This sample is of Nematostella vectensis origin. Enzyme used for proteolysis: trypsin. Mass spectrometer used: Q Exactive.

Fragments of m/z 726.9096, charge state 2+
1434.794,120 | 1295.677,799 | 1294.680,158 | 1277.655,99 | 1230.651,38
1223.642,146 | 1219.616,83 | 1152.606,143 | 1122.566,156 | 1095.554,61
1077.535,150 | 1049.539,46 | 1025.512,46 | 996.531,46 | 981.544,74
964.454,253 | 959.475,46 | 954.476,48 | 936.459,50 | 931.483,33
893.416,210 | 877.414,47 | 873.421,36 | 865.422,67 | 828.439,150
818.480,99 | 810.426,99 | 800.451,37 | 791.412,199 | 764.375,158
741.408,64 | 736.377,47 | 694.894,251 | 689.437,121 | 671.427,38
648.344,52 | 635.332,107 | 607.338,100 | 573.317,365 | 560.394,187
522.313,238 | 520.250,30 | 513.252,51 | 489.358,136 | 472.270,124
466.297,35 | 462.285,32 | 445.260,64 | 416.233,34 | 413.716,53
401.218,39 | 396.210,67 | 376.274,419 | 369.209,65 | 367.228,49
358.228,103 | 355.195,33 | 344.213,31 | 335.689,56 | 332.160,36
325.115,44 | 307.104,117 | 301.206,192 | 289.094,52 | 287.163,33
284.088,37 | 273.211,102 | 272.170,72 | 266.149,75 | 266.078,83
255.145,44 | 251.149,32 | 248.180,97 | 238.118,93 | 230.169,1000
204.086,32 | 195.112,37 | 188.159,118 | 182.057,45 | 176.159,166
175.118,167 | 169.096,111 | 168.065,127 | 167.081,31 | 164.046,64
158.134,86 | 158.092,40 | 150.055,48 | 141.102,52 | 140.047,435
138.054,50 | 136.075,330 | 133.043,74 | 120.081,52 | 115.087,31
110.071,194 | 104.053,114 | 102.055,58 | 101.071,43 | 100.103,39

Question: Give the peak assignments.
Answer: 376.274 -> y_1+ +K[+229.1629]; 489.358 -> y_2+ +L; 560.394 -> y_3+ +A; 689.437 -> y_4+ +E; 818.480 -> y_5+ +E; 981.544 -> y_6+ +Y; 1152.606 -> y_8+ +GN; 301.206 -> b_1+ +[+229.1629]-A; 358.228 -> b_2+ +G; 472.270 -> b_3+ +N; 635.332 -> b_4+ +Y; 764.375 -> b_5+ +E; 893.416 -> b_6+ +E; 964.454 -> b_7+ +A; 1077.535 -> b_8+ +L; 671.427 -> y_4-H2O+; 273.211 -> a_1+; 607.338 -> a_4+; 736.377 -> a_5+; 865.422 -> a_6+; 936.459 -> a_7+; 1049.539 -> a_8+; 102.055 -> E immonium; 136.075 -> Y immonium; 230.169 -> tag ion

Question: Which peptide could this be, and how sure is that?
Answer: [+229.1629]-AGNYEEALK[+229.1629], 99%

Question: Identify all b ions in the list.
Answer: b1, b2, b3, b4, b5, b6, b7 and b8.

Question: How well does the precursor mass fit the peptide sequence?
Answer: The theoretical value, m/z 726.9086, yields a relative error of +1.4 ppm.